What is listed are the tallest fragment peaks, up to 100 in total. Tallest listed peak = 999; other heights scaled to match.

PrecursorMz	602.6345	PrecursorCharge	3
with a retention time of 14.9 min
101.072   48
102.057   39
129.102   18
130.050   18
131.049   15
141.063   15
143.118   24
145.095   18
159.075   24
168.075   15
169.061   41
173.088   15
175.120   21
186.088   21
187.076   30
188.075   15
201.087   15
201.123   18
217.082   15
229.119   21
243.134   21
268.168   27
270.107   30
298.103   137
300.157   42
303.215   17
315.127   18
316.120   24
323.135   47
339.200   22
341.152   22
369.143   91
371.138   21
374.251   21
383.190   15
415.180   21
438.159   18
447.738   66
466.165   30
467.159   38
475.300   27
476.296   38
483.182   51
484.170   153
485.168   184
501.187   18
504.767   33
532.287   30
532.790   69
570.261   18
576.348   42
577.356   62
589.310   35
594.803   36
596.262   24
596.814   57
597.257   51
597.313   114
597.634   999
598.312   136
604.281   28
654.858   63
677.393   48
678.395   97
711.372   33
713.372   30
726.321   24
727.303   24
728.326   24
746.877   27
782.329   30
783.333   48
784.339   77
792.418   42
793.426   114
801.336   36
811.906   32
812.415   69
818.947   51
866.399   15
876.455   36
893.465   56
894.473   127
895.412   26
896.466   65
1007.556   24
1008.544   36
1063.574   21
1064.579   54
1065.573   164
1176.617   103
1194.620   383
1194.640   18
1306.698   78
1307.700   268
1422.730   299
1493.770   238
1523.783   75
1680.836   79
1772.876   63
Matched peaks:
y1	175.120
y2	303.215
y3	374.251
y4	475.300
y5	576.348
y6	677.393
y6 2+	339.200
y7	792.418
y8	893.465
y10	1063.574
y10 2+	532.287
y11 2+	596.814
b2	186.088
b3	315.127
b5	501.187
y8-NH3	876.455
b2-H2O	168.075
b2-NH3	169.061
b3-NH3	298.103
b4-NH3	369.143
b5-H2O	483.182
b5-NH3	484.170
b6-H2O	596.262
b6-NH3	597.257
b8-H2O	782.329
b9-H2O	895.412
a1	101.072
Hits:
1. QGEADIEGLTDTTTAKR, 99%
Mods: none; Calculated mass: 1804.8803 Da; Intensity explained: 18%; Bonds covered: 13 of 16; Neutral mass: 1804.882 Da; Order not shown by the fragments: Q1-G2, A4-D5, G8-L9

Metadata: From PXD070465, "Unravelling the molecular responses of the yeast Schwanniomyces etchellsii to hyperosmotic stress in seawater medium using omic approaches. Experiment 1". Peptides were produced with trypsin as the protease. Acquired on TripleTOF 6600+.